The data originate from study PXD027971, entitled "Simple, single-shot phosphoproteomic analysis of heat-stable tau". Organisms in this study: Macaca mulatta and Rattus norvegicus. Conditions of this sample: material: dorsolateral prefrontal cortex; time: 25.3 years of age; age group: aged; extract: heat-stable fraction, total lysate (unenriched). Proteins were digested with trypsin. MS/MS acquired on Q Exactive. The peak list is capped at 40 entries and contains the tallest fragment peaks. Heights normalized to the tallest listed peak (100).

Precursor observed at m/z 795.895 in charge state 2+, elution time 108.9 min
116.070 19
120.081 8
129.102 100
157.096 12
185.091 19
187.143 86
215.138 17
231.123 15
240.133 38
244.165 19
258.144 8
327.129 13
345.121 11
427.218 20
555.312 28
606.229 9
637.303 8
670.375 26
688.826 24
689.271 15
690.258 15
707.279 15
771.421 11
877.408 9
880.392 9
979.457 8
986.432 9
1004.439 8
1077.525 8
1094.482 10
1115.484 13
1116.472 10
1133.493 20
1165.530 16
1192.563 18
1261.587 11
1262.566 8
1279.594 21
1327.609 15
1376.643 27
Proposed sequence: TLPSGCFNTPSIEKP (confidence 0.99)
PTMs: none
Cleavages seen: 7 of 14
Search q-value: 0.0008
Residues the ladder does not order: T1-L2, G5-N8, P10-E13
Ion assignments:
116.070  y(1)
120.081  imm(F)
157.096  internal PS-CO
185.091  internal PS
187.143  a(2)
215.138  b(2)
240.133  internal EK-H2O
244.165  y(2)
258.144  internal EK
345.121  internal PSGC
427.218  internal PSIE
555.312  y(5)-H2O
606.229  internal PSGCFN
670.375  y(6)
688.826  y(13) 2+
771.421  y(7)
1192.563  y(11)
1261.587  y(12)-H2O
1262.566  y(12)-NH3
1279.594  y(12)
1376.643  y(13)